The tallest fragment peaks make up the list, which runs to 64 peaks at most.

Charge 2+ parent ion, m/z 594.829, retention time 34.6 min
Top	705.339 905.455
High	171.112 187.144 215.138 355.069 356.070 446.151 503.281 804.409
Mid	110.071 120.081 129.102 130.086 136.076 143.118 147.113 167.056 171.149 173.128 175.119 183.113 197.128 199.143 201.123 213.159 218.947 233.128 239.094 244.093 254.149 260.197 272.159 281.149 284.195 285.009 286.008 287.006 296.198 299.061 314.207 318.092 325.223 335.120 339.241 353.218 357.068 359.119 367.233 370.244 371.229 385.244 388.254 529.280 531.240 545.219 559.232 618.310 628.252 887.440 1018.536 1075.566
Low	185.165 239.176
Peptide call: LGLTVSDDQIK - high
Mods: none; Molecular formula: C51H89N13O19; Explained intensity: 72%; Cleavages seen: 10 of 10; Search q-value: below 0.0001; Precursor neutral mass: 1187.643 Da; Stretches of unproven order: none
Ion assignments: y1 at 147.113, y2 at 260.197, y3 at 388.254, y4 at 503.281, y5 at 618.310, y6 at 705.339, y7 at 804.409, y8 at 905.455, y9 at 1018.536, y10 at 1075.566, b2 at 171.112, b3 at 284.195, b4 at 385.244, y1-H2O at 129.102, y1-NH3 at 130.086, y3-H2O at 370.244, y3-NH3 at 371.229, y8-H2O at 887.440, y10-H2O²⁺ at 529.280, b4-H2O at 367.233, a2 at 143.118, internal-TV-CO at 173.128, internal-TV-H2O at 183.113, internal-LT-CO at 187.144, internal-LT-H2O at 197.128, internal-TV at 201.123, internal-LT at 215.138, internal-DQ at 244.093, internal-GLT-H2O at 254.149, internal-GLT at 272.159, internal-LTV-H2O at 296.198, internal-LTV at 314.207, internal-SDD at 318.092, internal-DDQ at 359.119, internal-SDDQ at 446.151

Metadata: Proteins were proteolysed with trypsin. MS2 spectra: HCD, acquired on Q Exactive.